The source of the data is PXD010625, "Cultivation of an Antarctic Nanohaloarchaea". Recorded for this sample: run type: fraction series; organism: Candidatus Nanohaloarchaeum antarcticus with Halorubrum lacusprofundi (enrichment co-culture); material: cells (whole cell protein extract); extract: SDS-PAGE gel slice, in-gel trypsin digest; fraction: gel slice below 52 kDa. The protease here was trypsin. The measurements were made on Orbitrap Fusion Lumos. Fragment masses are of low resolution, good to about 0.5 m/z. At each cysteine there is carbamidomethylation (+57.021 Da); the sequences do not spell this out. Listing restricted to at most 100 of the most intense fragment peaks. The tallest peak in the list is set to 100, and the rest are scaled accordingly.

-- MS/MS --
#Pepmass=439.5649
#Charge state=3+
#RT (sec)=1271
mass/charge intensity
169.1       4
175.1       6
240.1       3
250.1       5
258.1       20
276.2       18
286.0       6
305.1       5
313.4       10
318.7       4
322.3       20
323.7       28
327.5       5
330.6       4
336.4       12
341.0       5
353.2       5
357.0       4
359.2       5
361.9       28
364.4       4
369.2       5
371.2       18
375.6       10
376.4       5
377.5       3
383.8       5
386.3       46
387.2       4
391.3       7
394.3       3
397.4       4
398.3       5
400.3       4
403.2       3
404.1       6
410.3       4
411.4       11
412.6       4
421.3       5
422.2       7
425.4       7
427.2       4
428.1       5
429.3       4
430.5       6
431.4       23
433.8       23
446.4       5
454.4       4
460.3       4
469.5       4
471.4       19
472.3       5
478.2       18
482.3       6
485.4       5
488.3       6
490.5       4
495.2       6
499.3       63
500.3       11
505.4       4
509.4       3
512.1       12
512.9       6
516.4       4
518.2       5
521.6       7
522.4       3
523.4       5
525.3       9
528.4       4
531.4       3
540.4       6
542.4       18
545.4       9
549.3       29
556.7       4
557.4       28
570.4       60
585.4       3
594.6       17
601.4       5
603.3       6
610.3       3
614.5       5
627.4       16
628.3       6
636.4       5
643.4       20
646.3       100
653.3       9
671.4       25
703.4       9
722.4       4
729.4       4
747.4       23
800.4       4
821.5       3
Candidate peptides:
1. RTQLATPASDEK, firm
Modified residues: none
Calculated monoisotopic mass: 1315.6732 Da
Precursor neutral mass: 1315.673 Da
What each peak is:
646.3: y6
499.3: b4
570.4: b5
386.3: b3
549.3: y5
323.7: y6(2+)
671.4: b6
433.8: precursor-18(3+)
747.4: y7
258.1: b2
471.4: a4
542.4: a5
276.2: y2
478.2: y4
336.4: b6(2+)
500.3: b4 13C
411.4: b8-18(2+)
391.3: y3
387.2: b3 13C